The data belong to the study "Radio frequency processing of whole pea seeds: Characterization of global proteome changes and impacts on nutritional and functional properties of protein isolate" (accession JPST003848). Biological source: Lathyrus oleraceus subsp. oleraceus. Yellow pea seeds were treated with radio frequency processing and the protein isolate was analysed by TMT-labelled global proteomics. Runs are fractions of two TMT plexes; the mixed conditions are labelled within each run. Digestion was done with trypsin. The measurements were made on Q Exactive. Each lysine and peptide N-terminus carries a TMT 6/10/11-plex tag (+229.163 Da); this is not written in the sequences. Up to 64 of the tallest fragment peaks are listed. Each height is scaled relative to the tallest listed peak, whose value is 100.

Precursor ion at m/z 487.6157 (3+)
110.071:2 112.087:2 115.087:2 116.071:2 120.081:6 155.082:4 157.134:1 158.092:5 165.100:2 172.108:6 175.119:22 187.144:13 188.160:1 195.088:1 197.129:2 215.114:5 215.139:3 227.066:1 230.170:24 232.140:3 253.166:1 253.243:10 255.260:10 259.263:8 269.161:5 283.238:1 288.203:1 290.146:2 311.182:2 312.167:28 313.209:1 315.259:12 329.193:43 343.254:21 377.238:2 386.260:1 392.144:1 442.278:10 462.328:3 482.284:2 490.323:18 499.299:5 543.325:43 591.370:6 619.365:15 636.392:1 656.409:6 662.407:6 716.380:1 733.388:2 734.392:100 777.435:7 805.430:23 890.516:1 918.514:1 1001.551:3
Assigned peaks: 175.119 (y1); 232.140 (y2); 329.193 (y3); 165.100 (y3++); 442.278 (y4); 543.325 (y5); 656.409 (y6); 343.254 (b1); 490.323 (b2); 619.365 (b3); 734.392 (b4); 805.430 (b5); 918.514 (b6); 158.092 (y1-NH3); 215.114 (y2-NH3); 311.182 (y3-H2O); 312.167 (y3-NH3); 716.380 (b4-H2O); 1001.551 (b7-H2O); 315.259 (a1); 462.328 (a2); 591.370 (a3); 777.435 (a5); 890.516 (a6); 155.082 (internal-PG); 187.144 (internal-IT-CO); 197.129 (internal-IT-H2O); 215.139 (internal-IT); 392.144 (internal-FED); 112.087 (immonium R-NH3); 120.081 (immonium F); 230.170 (whole tag)
Proposed sequence: IFEDAITIPGR (99%)
Elemental formula: C64[13C]4H110N15[15N]O19
Precursor error: +1.0 ppm
Matched intensity: 85%
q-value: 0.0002
Observed mass: 1459.825 Da
Residues the ladder does not order: none